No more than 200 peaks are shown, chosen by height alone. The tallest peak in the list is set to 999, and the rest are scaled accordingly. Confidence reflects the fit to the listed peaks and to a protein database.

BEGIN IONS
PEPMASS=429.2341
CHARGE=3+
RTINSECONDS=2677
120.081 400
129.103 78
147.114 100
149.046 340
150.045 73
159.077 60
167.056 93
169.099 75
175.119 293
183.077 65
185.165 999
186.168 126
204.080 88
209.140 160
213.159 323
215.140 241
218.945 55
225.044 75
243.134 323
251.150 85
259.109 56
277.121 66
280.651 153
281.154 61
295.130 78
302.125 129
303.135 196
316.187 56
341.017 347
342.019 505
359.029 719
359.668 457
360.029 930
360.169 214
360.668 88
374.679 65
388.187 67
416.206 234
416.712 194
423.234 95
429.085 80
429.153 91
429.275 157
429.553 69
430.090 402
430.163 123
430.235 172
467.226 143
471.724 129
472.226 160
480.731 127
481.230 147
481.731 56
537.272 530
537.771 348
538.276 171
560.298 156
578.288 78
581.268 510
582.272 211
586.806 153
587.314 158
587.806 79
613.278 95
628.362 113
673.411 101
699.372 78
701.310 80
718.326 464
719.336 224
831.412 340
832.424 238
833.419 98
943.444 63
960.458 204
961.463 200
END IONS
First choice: IVLELHNYER (firm, 99%)
PTMs: none
Chemical formula: C58H92N16O17
Precursor error: -1.7 ppm
Intensity explained: 49%
Bond coverage: 8 of 9
Protein: DNA, SC012 (AO090012000046, Q2UDS8)
Protein's organism: Aspergillus oryzae
Marked peaks: y1 +R at 175.119, y3 +YE at 467.226, y4 +N at 581.268, y5 +H at 718.326, y5^2+ at 359.668, y6 +L at 831.412, y6^2+ at 416.206, y7 +E at 960.458, y7^2+ at 480.731, y8^2+ +L at 537.272, y9^2+ +V at 586.806, b2 +IV at 213.159, y7-H2O^2+ at 471.724, y9-NH3^2+ at 578.288, a2 at 185.165, prec-H2O^3+ at 423.234, LE-CO internal at 215.140, LE internal at 243.134, LH internal at 251.150, a2 isotope at 186.168, y5^2+ isotope at 360.169, y5^2+ 2nd isotope at 360.668, y6^2+ isotope at 416.712, y7^2+ isotope at 481.230, y7^2+ 2nd isotope at 481.731, y8^2+ isotope at 537.771, y8^2+ 2nd isotope at 538.276, y4 isotope at 582.272, y7 isotope at 961.463

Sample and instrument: Organisms in this study: Lathyrus oleraceus and Aspergillus oryzae RIB40. Conditions of this sample: material: aqueous extract of colonized pea; time: 7 days; medium: whole yellow pea (solid-state fermentation). Digestion protease: trypsin. The instrument was Orbitrap Exploris 480.